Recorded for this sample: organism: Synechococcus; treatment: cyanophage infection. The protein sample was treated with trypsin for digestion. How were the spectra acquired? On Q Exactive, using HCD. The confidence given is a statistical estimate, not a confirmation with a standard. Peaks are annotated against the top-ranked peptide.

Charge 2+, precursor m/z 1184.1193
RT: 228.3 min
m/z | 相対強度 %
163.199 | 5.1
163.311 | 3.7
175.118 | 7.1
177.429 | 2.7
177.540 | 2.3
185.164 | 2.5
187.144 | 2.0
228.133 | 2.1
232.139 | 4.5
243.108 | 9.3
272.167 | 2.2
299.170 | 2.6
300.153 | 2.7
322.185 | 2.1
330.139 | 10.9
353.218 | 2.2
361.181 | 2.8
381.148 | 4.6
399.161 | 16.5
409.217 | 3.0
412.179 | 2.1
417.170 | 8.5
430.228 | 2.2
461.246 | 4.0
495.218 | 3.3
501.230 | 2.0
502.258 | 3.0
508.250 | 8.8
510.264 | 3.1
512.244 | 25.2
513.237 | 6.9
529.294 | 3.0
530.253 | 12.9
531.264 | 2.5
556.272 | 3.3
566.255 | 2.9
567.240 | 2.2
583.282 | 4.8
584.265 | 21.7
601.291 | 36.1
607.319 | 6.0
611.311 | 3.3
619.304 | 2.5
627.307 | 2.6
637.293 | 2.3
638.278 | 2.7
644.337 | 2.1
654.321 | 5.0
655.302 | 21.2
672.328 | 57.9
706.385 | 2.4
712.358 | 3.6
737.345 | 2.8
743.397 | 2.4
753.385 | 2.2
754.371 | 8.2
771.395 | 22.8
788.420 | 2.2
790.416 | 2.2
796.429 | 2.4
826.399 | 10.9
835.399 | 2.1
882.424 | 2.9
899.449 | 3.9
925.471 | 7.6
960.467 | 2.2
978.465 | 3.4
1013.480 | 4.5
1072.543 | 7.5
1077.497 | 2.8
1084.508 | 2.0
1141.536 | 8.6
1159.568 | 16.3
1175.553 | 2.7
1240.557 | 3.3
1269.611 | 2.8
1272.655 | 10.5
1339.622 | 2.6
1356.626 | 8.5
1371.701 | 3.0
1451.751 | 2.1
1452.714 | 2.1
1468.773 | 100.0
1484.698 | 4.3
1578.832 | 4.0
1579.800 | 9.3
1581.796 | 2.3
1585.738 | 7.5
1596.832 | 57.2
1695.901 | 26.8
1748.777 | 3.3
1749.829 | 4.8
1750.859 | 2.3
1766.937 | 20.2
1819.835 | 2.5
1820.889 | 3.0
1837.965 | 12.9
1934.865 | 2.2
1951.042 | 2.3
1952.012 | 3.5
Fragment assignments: 175.118 [y1 +R] | 322.185 [y2 +F] | 409.217 [y3 +S] | 510.264 [y4 +T] | 611.311 [y5 +T] | 712.358 [y6 +T] | 826.399 [y7 +N] | 925.471 [y8 +V] | 1072.543 [y9 +F] | 1159.568 [y10 +S] | 1272.655 [y11 +L] | 1468.773 [y13 +PV] | 1596.832 [y14 +Q] | 1695.901 [y15 +V] | 1766.937 [y16 +A] | 1837.965 [y17 +A] | 1951.042 [y18 +L] | 243.108 [b2 +(+57.02)-AN] | 330.139 [b3 +S] | 417.170 [b4 +S] | 530.253 [b5 +L] | 601.291 [b6 +A] | 672.328 [b7 +A] | 771.395 [b8 +V] | 899.449 [b9 +Q] | 1451.751 [y13-NH3] | 1578.832 [y14-H2O] | 1579.800 [y14-NH3] | 399.161 [b4-H2O] | 512.244 [b5-H2O] | 583.282 [b6-H2O] | 584.265 [b6-NH3] | 654.321 [b7-H2O] | 655.302 [b7-NH3] | 753.385 [b8-H2O] | 754.371 [b8-NH3] | 882.424 [b9-NH3] | 502.258 [a5] | 644.337 [a7] | 743.397 [a8] | 228.133 [int VQ] | 299.170 [int AVQ]
Peptide call: (+57.02)-ANSSLAAVQPVLSFVNTTTSFR (60%)
Measured neutral mass: 2366.224 Da